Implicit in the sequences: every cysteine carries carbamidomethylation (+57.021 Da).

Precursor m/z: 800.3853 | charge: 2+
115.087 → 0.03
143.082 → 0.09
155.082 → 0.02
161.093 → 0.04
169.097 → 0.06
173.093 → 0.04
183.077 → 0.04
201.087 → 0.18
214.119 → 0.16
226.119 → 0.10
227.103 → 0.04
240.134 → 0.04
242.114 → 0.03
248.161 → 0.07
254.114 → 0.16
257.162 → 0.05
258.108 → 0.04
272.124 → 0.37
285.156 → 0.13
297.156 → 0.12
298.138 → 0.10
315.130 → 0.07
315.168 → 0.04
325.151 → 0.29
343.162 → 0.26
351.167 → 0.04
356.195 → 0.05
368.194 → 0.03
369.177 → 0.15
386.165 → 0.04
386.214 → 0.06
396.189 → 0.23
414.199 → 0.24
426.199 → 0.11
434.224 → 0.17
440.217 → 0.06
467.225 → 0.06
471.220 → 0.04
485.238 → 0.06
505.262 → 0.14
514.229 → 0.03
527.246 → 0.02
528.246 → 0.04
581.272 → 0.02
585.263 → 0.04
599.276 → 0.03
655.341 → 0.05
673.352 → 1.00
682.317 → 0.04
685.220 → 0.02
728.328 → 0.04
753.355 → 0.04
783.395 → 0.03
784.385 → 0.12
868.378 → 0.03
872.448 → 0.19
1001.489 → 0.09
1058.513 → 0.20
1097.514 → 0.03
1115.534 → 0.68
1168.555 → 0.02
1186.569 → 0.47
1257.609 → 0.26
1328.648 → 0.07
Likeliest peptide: EAAAAAGGEAQPAAGETK
Confidence in the match: high
Next best: n/a
Modifications: none | Elemental formula: C65H106N20O27 | Precursor mass error: +1.5 ppm | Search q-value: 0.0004 | Measured neutral mass: 1598.756 Da | Stretches of unproven order: E1-A2, A10-Q11, P12-A13, G15-E16, T17-K18
Fragment ions:
| m/z | ion |
|---|---|
| 248.161 | y2 |
| 434.224 | y4 |
| 505.262 | y5 |
| 673.352 | y7 |
| 872.448 | y9 |
| 1001.489 | y10 |
| 1058.513 | y11 |
| 1115.534 | y12 |
| 1186.569 | y13 |
| 1257.609 | y14 |
| 1328.648 | y15 |
| 201.087 | b2 |
| 272.124 | b3 |
| 343.162 | b4 |
| 414.199 | b5 |
| 485.238 | b6 |
| 599.276 | b8 |
| 728.328 | b9 |
| 655.341 | y7-H2O |
| 783.395 | y8-H2O |
| 784.385 | y8-NH3 |
| 1097.514 | y12-H2O |
| 1168.555 | y13-H2O |
| 183.077 | b2-H2O |
| 254.114 | b3-H2O |
| 325.151 | b4-H2O |
| 396.189 | b5-H2O |
| 467.225 | b6-H2O |
| 581.272 | b8-H2O |
| 173.093 | a2 |
| 315.168 | a4 |
| 115.087 | int AA-CO |
| 143.082 | int AA |
| 169.097 | int PA |
| 214.119 | int AAA |
| 226.119 | int QP |
| 240.134 | int PAA |
| 258.108 | int GEA |
| 285.156 | int AAAA |
| 297.156 | int AQP |
| 315.130 | int AGGE |
| 368.194 | int AQPA |
| 386.165 | int GEAQ |
| 426.199 | int EAQP |
| 527.246 | int PAAGET |

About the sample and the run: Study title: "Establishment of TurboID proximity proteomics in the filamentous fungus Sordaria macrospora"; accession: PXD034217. Source species: Sordaria macrospora. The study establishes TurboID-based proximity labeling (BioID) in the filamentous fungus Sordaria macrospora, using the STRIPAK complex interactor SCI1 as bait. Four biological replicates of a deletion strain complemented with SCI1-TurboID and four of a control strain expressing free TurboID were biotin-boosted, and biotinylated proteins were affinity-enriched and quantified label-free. The sample: material: mycelium; medium: Sordaria Westergaard's medium with 50 nM biotin and 40 mg/L arginine; time: 4 days growth; treatment: biotin boost 10 µM, 30 min; extract: biotin affinity purification (Strep-Tactin). Proteolytic enzyme: trypsin. Instrument used: Q Exactive HF. Charge deconvolution was applied to those fragments whose charge was readable.